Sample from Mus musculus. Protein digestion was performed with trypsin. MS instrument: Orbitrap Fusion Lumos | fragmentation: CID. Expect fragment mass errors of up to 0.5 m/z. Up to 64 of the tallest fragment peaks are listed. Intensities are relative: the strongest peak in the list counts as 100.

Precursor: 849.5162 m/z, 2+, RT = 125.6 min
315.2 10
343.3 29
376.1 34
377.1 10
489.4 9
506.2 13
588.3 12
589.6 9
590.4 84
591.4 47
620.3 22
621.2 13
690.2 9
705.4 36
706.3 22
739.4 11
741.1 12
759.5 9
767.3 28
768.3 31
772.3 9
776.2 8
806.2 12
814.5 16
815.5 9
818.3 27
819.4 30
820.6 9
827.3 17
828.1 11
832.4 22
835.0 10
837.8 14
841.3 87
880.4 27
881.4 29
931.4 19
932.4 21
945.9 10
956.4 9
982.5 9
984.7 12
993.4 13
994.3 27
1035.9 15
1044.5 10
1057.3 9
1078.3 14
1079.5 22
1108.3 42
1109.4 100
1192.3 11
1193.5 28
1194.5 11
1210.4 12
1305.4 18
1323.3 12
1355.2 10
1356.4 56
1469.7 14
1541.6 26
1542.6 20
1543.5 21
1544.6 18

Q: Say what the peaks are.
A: 376.1 = y1 +K[TMT6plex], 489.4 = y2 +L, 590.4 = y3 +T, 705.4 = y4 +D, 818.3 = y5 +L, 931.4 = y6 +L, 1078.3 = y7 +F, 343.3 = b1 +[TMT6plex]-I, 506.2 = b2 +Y, 620.3 = b3 +N, 767.3 = b4 +F, 880.4 = b5 +L, 993.4 = b6 +L, 1108.3 = b7 +D, 315.2 = a1, 739.4 = a4, 841.3 = prec-NH3++, 377.1 = y1 M+1

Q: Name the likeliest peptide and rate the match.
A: [TMT6plex]-IYNFLLDTLK[TMT6plex] - 99%

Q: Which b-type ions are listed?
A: b1, b2, b3, b4, b5, b6 and b7.

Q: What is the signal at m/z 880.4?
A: The peak at m/z 880.4 is the ion b5, which here means the first 5 residues (IYNFL), charge 1+.

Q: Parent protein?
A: Bifunctional epoxide hydrolase 2 (Ephx2, P34914), residues 165 to 174.

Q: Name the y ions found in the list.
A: y1, y2, y3, y4, y5, y6 and y7.